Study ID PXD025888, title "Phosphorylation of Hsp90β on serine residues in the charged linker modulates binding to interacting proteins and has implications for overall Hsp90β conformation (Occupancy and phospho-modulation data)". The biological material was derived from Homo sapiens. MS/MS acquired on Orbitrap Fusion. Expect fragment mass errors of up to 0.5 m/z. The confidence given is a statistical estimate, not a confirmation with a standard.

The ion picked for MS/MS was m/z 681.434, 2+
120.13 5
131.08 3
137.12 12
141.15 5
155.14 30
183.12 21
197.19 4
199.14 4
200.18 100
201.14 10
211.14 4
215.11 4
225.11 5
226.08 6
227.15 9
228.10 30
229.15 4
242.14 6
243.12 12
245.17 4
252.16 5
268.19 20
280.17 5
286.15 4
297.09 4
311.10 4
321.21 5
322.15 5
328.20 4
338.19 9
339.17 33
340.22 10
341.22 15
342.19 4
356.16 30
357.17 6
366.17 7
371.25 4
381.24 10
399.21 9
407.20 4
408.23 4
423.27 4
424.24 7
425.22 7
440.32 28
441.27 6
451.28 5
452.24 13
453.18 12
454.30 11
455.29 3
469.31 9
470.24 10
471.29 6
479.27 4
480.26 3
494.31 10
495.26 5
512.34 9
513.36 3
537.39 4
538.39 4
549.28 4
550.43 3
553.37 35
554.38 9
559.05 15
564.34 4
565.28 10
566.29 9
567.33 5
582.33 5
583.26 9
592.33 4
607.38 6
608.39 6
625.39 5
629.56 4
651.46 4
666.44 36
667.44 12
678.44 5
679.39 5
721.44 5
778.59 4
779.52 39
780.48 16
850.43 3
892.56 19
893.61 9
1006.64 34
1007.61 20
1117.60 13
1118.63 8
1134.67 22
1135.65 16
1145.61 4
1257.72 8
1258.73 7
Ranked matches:
1) NLQNLLILTAIK[Label:13C(6)15N(2)] (prob. 99%)
Modified residues: a heavy SILAC label on K12
Elemental formula: C56[13C]6H112N14[15N]2O17
Theoretical neutral mass: 1360.8533 Da
Precursor neutral mass: 1360.853 Da
Order taken from the database: N1-L2, T9-A10
Peaks accounted for: y1 155.14; y2 268.19; y4 440.32; y5 553.37; y6 666.44; y7 779.52; y8 892.56; y9 1006.64; y10 1134.67; b2 228.10; b3 356.16; b4 470.24; b5 583.26; y1-H2O 137.12; y3-H2O 321.21; y3-NH3 322.15; y4-NH3 423.27; y7-H2O 2+ 381.24; y10-NH3 1117.60; b2-NH3 211.14; b3-H2O 338.19; b4-H2O 452.24; b5-H2O 565.28; b6-H2O 678.44; a2 200.18; a3 328.20; y3 or b3-NH3 339.17; b3 isotope 357.17; y4 isotope 441.27; y5 isotope 554.38; y6 isotope 667.44; y7 isotope 780.48; y8 isotope 893.61; y9 isotope 1007.61; y10-NH3 isotope 1118.63; y10 isotope 1135.65